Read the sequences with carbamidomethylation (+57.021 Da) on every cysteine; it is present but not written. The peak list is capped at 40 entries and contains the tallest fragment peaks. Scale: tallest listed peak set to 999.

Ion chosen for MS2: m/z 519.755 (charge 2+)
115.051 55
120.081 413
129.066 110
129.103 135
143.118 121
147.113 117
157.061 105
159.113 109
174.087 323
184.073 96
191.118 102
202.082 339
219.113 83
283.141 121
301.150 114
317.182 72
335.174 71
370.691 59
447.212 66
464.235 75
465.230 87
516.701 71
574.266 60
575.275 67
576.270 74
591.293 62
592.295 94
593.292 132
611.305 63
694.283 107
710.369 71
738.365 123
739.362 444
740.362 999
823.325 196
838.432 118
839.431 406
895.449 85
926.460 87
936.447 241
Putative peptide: NSVFQQGMK [very high, 99%]
Modifications: none
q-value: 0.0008
Ion assignments:
ion	m/z
imm. F	120.081
y1-H2O	129.103
y1	147.113
a2	174.087
b2-H2O	184.073
b2	202.082
b3-H2O	283.141
b3	301.150
y3	335.174
y5-NH3	574.266
b5	576.270
y5	591.293
y6	738.365

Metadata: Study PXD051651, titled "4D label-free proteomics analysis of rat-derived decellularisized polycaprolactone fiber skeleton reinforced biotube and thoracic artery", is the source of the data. Sample from Rattus norvegicus. Conditions of this sample: material: decellularized polycaprolactone fiber reinforced biotube. Cleavage enzyme: trypsin. The instrument in this experiment was Orbitrap Fusion; ions were fragmented by HCD.